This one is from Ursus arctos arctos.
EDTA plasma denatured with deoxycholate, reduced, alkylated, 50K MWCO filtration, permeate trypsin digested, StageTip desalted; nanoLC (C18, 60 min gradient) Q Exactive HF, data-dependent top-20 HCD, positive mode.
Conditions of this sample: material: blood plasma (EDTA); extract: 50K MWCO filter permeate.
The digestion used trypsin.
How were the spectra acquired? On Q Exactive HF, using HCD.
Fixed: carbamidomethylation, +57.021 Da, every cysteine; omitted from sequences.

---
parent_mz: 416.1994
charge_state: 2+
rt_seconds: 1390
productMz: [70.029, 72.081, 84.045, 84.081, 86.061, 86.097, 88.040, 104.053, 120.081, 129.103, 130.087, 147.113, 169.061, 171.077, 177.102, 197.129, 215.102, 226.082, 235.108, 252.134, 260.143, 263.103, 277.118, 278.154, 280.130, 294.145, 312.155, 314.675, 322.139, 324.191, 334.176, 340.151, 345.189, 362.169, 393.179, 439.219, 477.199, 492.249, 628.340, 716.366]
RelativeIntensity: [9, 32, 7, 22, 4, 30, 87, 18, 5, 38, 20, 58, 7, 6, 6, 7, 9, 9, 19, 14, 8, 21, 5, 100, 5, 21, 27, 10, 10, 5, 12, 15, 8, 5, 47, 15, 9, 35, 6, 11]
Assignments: immonium V (72.081); immonium K-NH3 (84.081); immonium L/I (86.097); a1 (88.040); immonium M (104.053); y1-H2O (129.103); y1-NH3 (130.087); y1 (147.113); VD internal (215.102); y2-H2O (260.143); y2 (278.154); a3 (312.155); b3-H2O (322.139); Q[-17.0265]LV internal (324.191); b3 (340.151); y3 (393.179); b4 (439.219); y4 (492.249); y6 (716.366)
Proposed sequence: DQ[-17.0265]LVDMK
Match confidence: leaning, 65%
Precursor neutral mass: 830.384 Da